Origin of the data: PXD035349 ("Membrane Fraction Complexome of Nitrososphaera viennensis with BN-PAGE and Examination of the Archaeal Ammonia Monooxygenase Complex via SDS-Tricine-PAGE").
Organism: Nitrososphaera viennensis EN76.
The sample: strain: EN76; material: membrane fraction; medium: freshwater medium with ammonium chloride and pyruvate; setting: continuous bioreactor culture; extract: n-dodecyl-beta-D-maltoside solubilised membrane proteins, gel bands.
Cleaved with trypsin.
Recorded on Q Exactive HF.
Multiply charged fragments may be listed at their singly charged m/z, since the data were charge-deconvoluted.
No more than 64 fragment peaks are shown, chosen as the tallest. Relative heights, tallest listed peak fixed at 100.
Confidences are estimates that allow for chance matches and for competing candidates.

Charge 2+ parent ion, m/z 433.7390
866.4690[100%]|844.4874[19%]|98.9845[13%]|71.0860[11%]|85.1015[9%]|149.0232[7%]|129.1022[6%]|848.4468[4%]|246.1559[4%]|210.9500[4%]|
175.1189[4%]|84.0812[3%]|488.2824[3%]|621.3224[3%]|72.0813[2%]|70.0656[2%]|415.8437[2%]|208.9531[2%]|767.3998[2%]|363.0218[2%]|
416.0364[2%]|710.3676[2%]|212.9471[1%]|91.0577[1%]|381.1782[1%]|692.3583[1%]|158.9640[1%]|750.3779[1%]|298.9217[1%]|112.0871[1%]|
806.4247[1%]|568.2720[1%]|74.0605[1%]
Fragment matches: y1 +R (175.12), y2 +A (246.16), y4 +LE (488.28), y6 +KE(+21.98) (767.40), b5 (621.32), b6 +A (692.36), y6-NH3 (750.38), prec (866.47), imm. V (72.08), imm. K-NH3 (84.08), imm. R-NH3 (112.09)
Best match: VKELEAR with a sodium ion in place of a proton (+21.982 Da); the site is not settled (0.40) / anything else (0.60)